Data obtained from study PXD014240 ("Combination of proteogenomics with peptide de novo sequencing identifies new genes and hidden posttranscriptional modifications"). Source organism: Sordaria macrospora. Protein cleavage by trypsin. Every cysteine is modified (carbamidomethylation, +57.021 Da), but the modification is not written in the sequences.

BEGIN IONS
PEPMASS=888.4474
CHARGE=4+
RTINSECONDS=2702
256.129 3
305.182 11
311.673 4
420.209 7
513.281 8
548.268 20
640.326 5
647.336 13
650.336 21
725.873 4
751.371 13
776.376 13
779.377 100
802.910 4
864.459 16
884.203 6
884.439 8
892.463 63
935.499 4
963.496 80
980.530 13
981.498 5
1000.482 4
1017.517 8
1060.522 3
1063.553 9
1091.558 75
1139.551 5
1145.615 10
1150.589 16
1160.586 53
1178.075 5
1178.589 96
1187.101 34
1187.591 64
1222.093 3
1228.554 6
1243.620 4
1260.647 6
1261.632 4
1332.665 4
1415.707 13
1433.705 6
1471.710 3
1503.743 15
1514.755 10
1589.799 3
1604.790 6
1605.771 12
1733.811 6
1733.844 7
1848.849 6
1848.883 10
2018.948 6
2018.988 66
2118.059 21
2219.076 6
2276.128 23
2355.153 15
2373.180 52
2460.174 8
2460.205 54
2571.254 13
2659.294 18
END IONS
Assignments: 305.182 is y3 +ASK | 420.209 is y4 +D | 548.268 is y6 +GA | 647.336 is y7 +V | 776.376 is y8 +E | 1017.517 is y10 +QL | 1145.615 is y11 +K | 1260.647 is y12 +D | 802.910 is y16++ | 1733.844 is y17 +E | 1848.883 is y18 +D | 981.498 is y19++ +L | 2018.988 is y20 +G | 2118.059 is y21 +V | 2276.128 is y23 +GT | 2373.180 is y24 +P | 1187.101 is y24++ | 2460.205 is y25 +S | 2659.294 is y27 +AQ | 513.281 is b4 | 650.336 is b5 +H | 779.377 is b6 +E | 892.463 is b7 +I | 963.496 is b8 +A | 1091.558 is b9 +Q | 1178.589 is b10 +S | 1332.665 is b12 +PG | 1433.705 is b13 +T | 1589.799 is b15 +VG | 1000.482 is y10-NH3 | 1243.620 is y12-NH3 | 2355.153 is y24-H2O | 1178.075 is y24-H2O++ | 1222.093 is y25-NH3++ | 2571.254 is y26-NH3 | 1160.586 is b10-H2O | 1415.707 is b13-H2O | 1514.755 is b14-H2O | 935.499 is a8 | 1150.589 is a10 | 256.129 is internal PGT
Putative peptide: RINEHEIAQSPGTVGLDETGSVDKQLEVGADASK (0.99)
Modifications: none | Molecular formula: C148H244N44O57 | Mass error: +1.6 ppm | Bonds covered: 23 of 33 | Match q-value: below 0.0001 | Precursor neutral mass: 3549.760 Da | Residues whose order the peaks leave open: R1-E4, T19-V22, Q25-L26, G29-A30, A32-K34